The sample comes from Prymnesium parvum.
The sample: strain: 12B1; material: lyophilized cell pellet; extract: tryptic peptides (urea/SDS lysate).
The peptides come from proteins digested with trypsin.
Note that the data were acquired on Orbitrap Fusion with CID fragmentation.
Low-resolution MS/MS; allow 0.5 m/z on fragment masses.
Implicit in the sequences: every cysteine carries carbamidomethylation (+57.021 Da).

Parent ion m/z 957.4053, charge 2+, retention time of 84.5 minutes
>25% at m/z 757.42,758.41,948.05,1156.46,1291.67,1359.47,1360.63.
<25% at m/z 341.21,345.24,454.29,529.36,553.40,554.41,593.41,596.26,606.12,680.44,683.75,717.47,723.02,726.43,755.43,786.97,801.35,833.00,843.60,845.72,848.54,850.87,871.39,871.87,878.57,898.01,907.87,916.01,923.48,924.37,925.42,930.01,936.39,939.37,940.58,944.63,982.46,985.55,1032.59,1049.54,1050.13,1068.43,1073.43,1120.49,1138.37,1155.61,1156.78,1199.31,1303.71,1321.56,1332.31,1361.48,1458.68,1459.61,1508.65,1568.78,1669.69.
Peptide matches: {"GYANGCPYTSYSPYWK": "probable"}
Elemental formula: C89H116N20O26S
Monoisotopic mass: 1912.8090 Da
Mass error: -6.8 ppm
Protein match: Uncharacterized protein (AB1Y20_002388, A0AB34J8X6)
Residues: 1904-1919
Protein's organism: Prymnesium parvum
Precursor neutral mass: 1912.796 Da
Peak assignments:
ion	m/z
y4	593.41
y5	680.44
y6	843.60
y10	1291.67
y11++	726.43
y12	1508.65
b12	1321.56
b6-NH3	606.12
precursor-H2O++	948.05